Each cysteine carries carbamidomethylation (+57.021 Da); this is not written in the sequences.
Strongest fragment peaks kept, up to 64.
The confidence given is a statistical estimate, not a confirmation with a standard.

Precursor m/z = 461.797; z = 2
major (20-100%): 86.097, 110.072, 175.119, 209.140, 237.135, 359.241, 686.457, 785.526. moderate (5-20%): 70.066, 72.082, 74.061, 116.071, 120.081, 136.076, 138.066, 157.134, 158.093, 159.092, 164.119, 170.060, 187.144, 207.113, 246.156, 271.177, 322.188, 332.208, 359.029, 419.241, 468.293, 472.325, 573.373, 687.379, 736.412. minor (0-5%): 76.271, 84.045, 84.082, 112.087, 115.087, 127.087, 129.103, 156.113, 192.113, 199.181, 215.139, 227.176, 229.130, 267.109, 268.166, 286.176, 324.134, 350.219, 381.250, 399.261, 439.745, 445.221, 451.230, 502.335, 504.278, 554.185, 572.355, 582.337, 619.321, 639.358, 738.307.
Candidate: HVLATLIR
How sure: 99%
Mods: none
Share of listed intensity explained: 67%
Bonds covered: 5 of 7
Protein: RNA polymerase subunit sigma-24 (NITINOP_1532, A0A0S4KVU3)
Protein's organism: Candidatus Nitrospira
Precursor neutral mass: 921.579 Da
Order not shown by the fragments: T5-I7
Fragment annotation: H immonium (110.072), a2 (209.140), y6 (686.457), y1 (175.119), L/I immonium (86.097), b2 (237.135), y7 (785.526), y5 (573.373), T immonium (74.061), b3-H2O (332.208), y2-NH3 (271.177), V immonium (72.082), y1-NH3 (158.093), int(TL-CO) (187.144), R-NH3 immonium (112.087), int(TL) (215.139), int(LAT) (286.176), int(LATL) (399.261), int(LAT-H2O) (268.166), y4 (502.335), int(LI-CO) (199.181), int(LI) (227.176), b3 (350.219)

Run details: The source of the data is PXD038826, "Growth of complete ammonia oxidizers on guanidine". Species: Candidatus Nitrospira inopinata. The proteins were cleaved with trypsin. The measurements used Q Exactive HF as the mass spectrometer and HCD for fragmentation.